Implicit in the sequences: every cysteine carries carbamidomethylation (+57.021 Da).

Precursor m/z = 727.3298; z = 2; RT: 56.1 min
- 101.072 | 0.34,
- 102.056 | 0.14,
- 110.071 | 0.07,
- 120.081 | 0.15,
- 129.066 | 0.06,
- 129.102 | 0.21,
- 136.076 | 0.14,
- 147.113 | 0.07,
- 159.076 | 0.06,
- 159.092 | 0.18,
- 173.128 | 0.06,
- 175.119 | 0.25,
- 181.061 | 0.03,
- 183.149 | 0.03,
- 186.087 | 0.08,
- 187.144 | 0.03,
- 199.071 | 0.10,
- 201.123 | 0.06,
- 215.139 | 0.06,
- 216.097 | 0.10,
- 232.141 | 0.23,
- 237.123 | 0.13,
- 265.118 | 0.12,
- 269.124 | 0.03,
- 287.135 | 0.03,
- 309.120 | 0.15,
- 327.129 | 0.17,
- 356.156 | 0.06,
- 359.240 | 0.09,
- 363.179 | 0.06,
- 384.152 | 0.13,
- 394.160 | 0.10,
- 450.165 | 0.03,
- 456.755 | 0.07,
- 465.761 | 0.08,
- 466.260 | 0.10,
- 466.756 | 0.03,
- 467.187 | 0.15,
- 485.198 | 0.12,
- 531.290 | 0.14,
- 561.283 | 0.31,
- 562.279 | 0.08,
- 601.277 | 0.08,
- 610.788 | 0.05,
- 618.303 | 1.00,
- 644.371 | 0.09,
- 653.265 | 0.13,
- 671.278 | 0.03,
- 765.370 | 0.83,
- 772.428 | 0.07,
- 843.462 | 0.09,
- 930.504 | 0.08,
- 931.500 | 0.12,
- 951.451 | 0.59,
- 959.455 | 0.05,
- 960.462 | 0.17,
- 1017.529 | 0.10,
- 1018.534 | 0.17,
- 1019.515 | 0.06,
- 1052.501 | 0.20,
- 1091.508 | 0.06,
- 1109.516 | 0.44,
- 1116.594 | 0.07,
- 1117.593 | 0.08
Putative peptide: ESQGTWFGPTMGR
Estimated confidence: confident
Calculated monoisotopic mass: 1452.6456 Da; Precursor mass error: -0.4 ppm; Matched intensity: 62%; Backbone bonds with an ion: 9 of 12; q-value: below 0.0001; Neutral mass: 1452.645 Da
Fragment annotation:
- Imm-Q, 101.072
- a1, 102.056
- Imm-F, 120.081
- internal GT, 159.076
- Imm-W, 159.092
- y1, 175.119
- b2-H2O, 199.071
- internal SQ, 216.097
- y2, 232.141
- internal QGT-H2O, 269.124
- internal QGT, 287.135
- b3-H2O, 327.129
- y3, 363.179
- b4-H2O, 384.152
- b5-H2O, 485.198
- y5, 561.283
- y6-NH3, 601.277
- y11-NH3++, 610.788
- y6, 618.303
- b6-H2O, 671.278
- y7, 765.370
- y8, 951.451
- y9, 1052.501
- y10-H2O, 1091.508
- y10, 1109.516
Probably co-isolated: QGKPHVVTTIVSSAQLGDIAR [z=3] - b2 186.087, y3 359.240, y5 531.290, y6 644.371, y7 772.428, y9 930.504, y10 1017.529, y11 1116.594

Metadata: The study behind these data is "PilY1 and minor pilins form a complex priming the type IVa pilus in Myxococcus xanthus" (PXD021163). The sample originates from Myxococcus xanthus DK 1622. Conditions of this sample: strain: DK1622 derivative. Proteolysis was carried out with trypsin. Note that the instrument was Q Exactive.